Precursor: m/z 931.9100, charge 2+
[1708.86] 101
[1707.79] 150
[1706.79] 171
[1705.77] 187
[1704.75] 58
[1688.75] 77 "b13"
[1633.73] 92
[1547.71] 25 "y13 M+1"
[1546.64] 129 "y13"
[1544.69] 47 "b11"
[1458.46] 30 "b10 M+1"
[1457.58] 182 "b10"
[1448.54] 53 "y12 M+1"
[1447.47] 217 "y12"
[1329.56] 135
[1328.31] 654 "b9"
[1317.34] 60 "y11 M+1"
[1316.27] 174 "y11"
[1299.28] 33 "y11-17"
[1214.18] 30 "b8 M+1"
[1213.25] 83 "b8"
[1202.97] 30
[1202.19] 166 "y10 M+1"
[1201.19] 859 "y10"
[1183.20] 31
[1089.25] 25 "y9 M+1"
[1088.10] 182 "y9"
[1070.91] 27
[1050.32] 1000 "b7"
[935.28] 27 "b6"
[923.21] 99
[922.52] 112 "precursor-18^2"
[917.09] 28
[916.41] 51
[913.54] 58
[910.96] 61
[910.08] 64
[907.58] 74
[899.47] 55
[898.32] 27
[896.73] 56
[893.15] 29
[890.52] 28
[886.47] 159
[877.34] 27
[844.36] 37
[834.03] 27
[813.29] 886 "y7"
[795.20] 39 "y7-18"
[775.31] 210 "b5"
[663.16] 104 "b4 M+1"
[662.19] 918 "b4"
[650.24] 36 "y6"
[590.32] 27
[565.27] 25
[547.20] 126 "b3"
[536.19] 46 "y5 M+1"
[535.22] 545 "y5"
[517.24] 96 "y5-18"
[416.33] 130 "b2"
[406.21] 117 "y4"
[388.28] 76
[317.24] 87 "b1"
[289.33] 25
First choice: (+229.16)-SVMDIC(+57.02)DYDESSGR [0.99]
Molecular formula: C72[13C]4H120N19[15N]O30S2 | Theoretical neutral mass: 1861.8025 Da | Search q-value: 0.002 | Protein match: Dipeptidyl peptidase 4 (DPP4, P27487) | Position in protein: 323-336 | Stretches of unproven order: S12-G13

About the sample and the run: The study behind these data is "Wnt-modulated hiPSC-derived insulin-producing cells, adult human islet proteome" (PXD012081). Taxon: Homo sapiens. Conditions of this sample: run type: fraction series; material: hiPSC-derived pancreatic endocrine cells and adult pancreatic islets (mixed in TMT pool); extract: basic pH reversed-phase peptide fraction. The peptides come from proteins digested with trypsin. The peptide ions were fragmented by CID; the mass spectrometer was Orbitrap Fusion. Low-resolution MS/MS; allow 0.5 m/z on fragment masses.